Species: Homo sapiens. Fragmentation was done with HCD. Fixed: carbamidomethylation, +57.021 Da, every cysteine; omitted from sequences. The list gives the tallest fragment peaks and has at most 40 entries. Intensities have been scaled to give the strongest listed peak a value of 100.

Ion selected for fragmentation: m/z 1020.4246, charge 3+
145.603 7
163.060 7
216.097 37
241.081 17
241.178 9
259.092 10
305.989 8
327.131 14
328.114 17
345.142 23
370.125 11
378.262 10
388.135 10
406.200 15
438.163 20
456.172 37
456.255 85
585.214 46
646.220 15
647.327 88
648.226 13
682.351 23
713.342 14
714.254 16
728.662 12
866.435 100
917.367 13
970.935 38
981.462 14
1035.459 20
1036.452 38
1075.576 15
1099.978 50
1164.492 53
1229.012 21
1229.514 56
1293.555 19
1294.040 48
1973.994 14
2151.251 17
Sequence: QESQEEEEEEEEEMPSKDPSPEPPSR isolated at M+1 (90%)
Mods: none | Matched intensity: 74% | Backbone bonds with an ion: 12 of 25 | Protein match: Prolyl 3-hydroxylase 3 (P3H3, Q8IVL6) | Residues: 692-717 | Species: Homo sapiens | Residues the ladder does not order: Q1-S3, E10-M14, P15-K17, P19-S20, P21-E22, P23-R26
Fragment ions: y8 (866.44); y12++ (647.33); y4 (456.26); y21++ iso1 (1229.51); y20++ (1164.49); y19++ (1099.98); b5-NH3 (585.21); y17++ (970.94); internal-SQ (216.10); b4-NH3 (456.17); b3 (345.14); y6 (682.35); y21++ (1229.01); y18++ (1035.46); y22++ (1293.56); b2-NH3 (241.08); b3-NH3 (328.11); b6-NH3 (714.25); b3-H2O (327.13); y9 (981.46); internal-EEE-H2O (370.13); internal-EEE (388.14); internal-EE (259.09)